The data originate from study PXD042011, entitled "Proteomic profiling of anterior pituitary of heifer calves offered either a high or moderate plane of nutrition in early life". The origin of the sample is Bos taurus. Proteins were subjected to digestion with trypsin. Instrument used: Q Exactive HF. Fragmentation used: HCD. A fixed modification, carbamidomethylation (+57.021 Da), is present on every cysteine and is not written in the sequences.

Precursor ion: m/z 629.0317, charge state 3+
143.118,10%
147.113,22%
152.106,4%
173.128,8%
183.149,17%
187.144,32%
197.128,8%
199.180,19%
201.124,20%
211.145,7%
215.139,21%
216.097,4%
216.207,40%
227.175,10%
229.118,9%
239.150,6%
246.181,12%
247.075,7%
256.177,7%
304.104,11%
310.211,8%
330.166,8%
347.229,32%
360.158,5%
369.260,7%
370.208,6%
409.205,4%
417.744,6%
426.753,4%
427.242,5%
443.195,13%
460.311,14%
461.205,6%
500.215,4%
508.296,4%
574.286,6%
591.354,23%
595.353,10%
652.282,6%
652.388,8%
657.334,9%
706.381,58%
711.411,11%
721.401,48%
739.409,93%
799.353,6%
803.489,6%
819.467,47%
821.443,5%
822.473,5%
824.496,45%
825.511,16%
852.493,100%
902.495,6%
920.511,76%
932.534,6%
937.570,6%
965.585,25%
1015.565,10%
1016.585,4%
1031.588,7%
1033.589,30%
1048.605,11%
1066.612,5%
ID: VRIPEGSILTLDMLTVK
Assignment confidence: 99%
PTMs: none
Formula: C84H149N21O25S
Calculated monoisotopic mass: 1884.0754 Da
Explained intensity: 81%
Protein: N-acetylneuraminate-9-phosphate synthase (NANS, Q1RMX7)
Organism: Bos taurus
Residues the ladder does not order: V1-R2, P4-E5, G6-S7
Assigned peaks: 147.113 is y(1); 246.181 is y(2); 347.229 is y(3); 460.311 is y(4); 591.354 is y(5); 706.381 is y(6); 819.467 is y(7); 920.511 is y(8); 1033.589 is y(9); 256.177 is b(2); 369.260 is b(3); 595.353 is b(5); 739.409 is b(7); 370.208 is b(7) 2+; 852.493 is b(8); 426.753 is b(8) 2+; 965.585 is b(9); 1066.612 is b(10); 902.495 is y(8)-H2O; 508.296 is y(9)-H2O 2+; 239.150 is b(2)-NH3; 721.401 is b(7)-H2O; 417.744 is b(8)-H2O 2+; 1048.605 is b(10)-H2O; 711.411 is a(7); 824.496 is a(8); 173.128 is int SI-CO; 183.149 is int IP-CO; 187.144 is int LT-CO; 197.128 is int LT-H2O; 199.180 is int IL-CO; 201.124 is int SI; 211.145 is int IP; 215.139 is int LT; 227.175 is int IL; 229.118 is int LD; 247.075 is int DM; 330.166 is int TLD; 360.158 is int LDM; 461.205 is int TLDM